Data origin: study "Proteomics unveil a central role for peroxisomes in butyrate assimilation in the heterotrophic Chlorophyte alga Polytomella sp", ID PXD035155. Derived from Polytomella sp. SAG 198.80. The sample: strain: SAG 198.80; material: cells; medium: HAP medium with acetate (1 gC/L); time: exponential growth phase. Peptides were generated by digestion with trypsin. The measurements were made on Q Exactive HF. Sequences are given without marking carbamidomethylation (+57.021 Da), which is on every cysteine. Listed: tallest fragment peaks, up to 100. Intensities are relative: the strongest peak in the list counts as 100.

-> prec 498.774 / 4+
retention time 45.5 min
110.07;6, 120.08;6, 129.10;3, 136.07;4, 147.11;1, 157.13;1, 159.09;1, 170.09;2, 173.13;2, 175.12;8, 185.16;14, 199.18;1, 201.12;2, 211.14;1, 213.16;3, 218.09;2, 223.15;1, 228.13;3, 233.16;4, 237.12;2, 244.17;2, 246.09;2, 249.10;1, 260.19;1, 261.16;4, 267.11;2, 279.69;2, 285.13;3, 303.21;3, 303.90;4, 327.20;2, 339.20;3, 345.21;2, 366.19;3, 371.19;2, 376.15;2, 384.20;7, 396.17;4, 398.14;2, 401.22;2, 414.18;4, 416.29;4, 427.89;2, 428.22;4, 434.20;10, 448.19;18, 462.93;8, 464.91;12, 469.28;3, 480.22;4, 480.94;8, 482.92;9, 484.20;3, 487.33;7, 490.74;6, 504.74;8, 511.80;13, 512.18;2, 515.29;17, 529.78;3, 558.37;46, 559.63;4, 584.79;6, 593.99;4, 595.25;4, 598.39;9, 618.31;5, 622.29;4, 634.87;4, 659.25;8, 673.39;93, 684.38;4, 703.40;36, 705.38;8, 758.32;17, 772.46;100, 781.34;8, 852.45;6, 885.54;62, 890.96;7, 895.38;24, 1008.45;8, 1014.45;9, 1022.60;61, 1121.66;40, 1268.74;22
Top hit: VINMEHFVHLVDAAIKR [secure]
Mods: none
Formula: C90H146N26O23S
Calculated monoisotopic mass: 1991.0775 Da
Intensity explained: 65%
Backbone bonds with an ion: 14 of 16
Source protein: Protease Do-like PDZ domain-containing protein (PPAR00522_LOCUS5740, A0A7S0YCR3)
Residues: 530-546
Neutral mass: 1991.067 Da
Order not fixed by the main ion series: V1-I2, M4-E5
Fragment ions: imm(H) (110.07); imm(F) (120.08); y1 (175.12); a2 (185.16); b2 (213.16); int NM-CO (218.09); int IN (228.13); int NM (246.09); int EH-H2O (249.10); int EH (267.11); y5^2 (279.69); int HF (285.13); y2 (303.21); b3 (327.20); int HFV (384.20); int EHF-H2O (396.17); int EHF (414.18); y3 (416.29); y4 (487.33); y9^2 (511.80); y5 (558.37); y11^2 (634.87); y6 (673.39); y12^2 (703.40); y7 (772.46); y8 (885.54); y9 (1022.60); y10 (1121.66); y11 (1268.74)